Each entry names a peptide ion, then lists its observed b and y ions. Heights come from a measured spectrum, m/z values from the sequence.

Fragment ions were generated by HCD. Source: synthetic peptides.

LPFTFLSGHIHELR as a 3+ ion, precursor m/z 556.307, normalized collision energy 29
175.119|962 <y1>
211.144|2074 <b2>
277.656|346 <y4++>
288.203|2425 <y2>
334.198|433 <y5++>
358.213|395 <b3>
402.727|360 <y6++>
417.246|703 <y3>
431.238|684 <y7++>
459.260|309 <b4>
474.754|1774 <y8++>
500.766|1060 <b9++>
531.296|2534 <y9++>
554.305|3508 <y4>
604.830|4651 <y10++>
606.329|508 <b5>
655.354|10000 <y11++>
667.389|1491 <y5>
690.359|245 <b12++>
728.888|9167 <y12++>
777.415|4508 <y13++>
804.448|478 <y6>
861.469|793 <y7>
863.466|155 <b8>
948.501|1688 <y8>
1000.525|295 <b9>
1061.585|743 <y9>
1208.653|224 <y10>
1309.701|218 <y11>

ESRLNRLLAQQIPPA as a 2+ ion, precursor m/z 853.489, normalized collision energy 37
187.108|5815 <y2>
284.160|10000 <y3>
397.245|480 <y4>
527.312|336 <b9++>
591.341|2008 <b10++>
655.370|5962 <b11++>
711.912|1483 <b12++>
760.439|587 <b13++>
788.968|743 <y14++>
1181.675|558 <b10>
1309.734|422 <b11>

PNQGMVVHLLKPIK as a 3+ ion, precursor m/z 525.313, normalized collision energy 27
147.113|2385 <y1>
212.103|3875 <b2>
260.197|195 <y2>
340.162|1565 <b3>
356.260|222 <y6++>
357.250|2455 <y3>
397.183|196 <b4>
424.789|3359 <y7++>
432.213|3347 <b8++>
474.324|815 <y8++>
485.345|1121 <y4>
488.755|1343 <b9++>
523.858|972 <y9++>
528.224|886 <b5>
545.297|257 <b10++>
589.378|670 <y10++>
598.429|2120 <y5>
609.345|714 <b11++>
617.889|4900 <y11++>
627.292|1835 <b6>
657.871|308 <b12++>
681.918|6025 <y12++>
711.513|2957 <y6>
714.413|1926 <b13++>
726.360|1934 <b7>
738.940|10000 <y13++>
848.572|2152 <y7>
863.419|291 <b8>
947.640|560 <y8>
1046.708|574 <y9>
1089.587|456 <b10>
1234.770|319 <y11>

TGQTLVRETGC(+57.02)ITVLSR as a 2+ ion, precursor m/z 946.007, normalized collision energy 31
159.076|1024 <b2>
175.119|10000 <y1>
262.151|1283 <y2>
287.135|3540 <b3>
375.235|2269 <y3>
388.183|1014 <b4>
501.267|1602 <b5>
602.293|1782 <b11++>
658.835|1207 <b12++>
709.359|2112 <b13++>
752.419|1622 <y13++>
802.943|1251 <y14++>
885.479|1593 <b8>
895.483|2058 <y16++>
1006.535|3394 <y9>
1135.578|4575 <y10>
1203.579|1482 <b11>
1291.679|962 <y11>
1316.663|1334 <b12>
1417.710|1975 <b13>
1516.779|2373 <b14>
1716.895|2294 <b16>

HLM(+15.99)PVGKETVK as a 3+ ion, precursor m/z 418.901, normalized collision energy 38
147.113|6099 <y1>
199.596|2277 <b3++>
246.181|1272 <y2>
251.150|8672 <b2>
331.198|330 <y6++>
347.229|2191 <y3>
398.186|10000 <b3>
429.258|876 <y8++>
454.737|256 <b8++>
476.271|2671 <y4>
559.318|236 <y10++>
594.307|1324 <b5>
604.366|1670 <y5>
651.328|715 <b6>
661.388|5337 <y6>
760.456|940 <y7>
779.423|262 <b7>
857.509|897 <y8>

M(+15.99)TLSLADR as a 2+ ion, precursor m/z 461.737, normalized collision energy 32
175.119|3433 <y1>
237.637|88 <y4++>
249.090|3716 <b2>
281.153|65 <y5++>
290.146|640 <y2>
337.695|56 <y6++>
361.183|3359 <y3>
362.174|978 <b3>
449.206|118 <b4>
474.267|2661 <y4>
561.299|10000 <y5>
674.383|6187 <y6>
775.431|1578 <y7>